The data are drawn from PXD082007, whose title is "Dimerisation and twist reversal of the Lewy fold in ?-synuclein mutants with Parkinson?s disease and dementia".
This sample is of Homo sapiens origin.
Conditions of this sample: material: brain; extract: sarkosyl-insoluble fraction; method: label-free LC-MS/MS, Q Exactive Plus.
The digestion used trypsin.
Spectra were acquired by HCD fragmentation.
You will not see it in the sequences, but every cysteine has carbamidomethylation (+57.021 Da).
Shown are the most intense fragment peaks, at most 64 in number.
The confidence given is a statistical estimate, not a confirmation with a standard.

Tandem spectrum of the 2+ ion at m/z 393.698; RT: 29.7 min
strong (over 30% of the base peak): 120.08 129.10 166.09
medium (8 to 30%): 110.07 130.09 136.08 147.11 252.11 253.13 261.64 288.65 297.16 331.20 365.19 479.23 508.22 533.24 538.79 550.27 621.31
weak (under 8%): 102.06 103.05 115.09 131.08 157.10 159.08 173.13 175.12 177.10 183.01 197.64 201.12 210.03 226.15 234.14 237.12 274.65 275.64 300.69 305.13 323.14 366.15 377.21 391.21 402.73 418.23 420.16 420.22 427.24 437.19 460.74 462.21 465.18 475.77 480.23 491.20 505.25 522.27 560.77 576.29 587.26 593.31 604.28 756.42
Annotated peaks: 110.07 Imm-H, 120.08 Imm-F, 166.09 y(1), 237.12 y(2), 252.11 int NH, 275.64 b(5)^2, 323.14 int HNA, 365.19 b(3), 366.15 int NHN, 437.19 int NHNA, 462.21 b(4)-NH3, 479.23 b(4), 522.27 a(5), 533.24 b(5)-NH3, 550.27 b(5), 593.31 a(6), 604.28 b(6)-NH3, 621.31 b(6)
Leading candidate: LNHNAAF
Probability: 80%
Next best: another sequence or form, 20%
Observed mass: 785.381 Da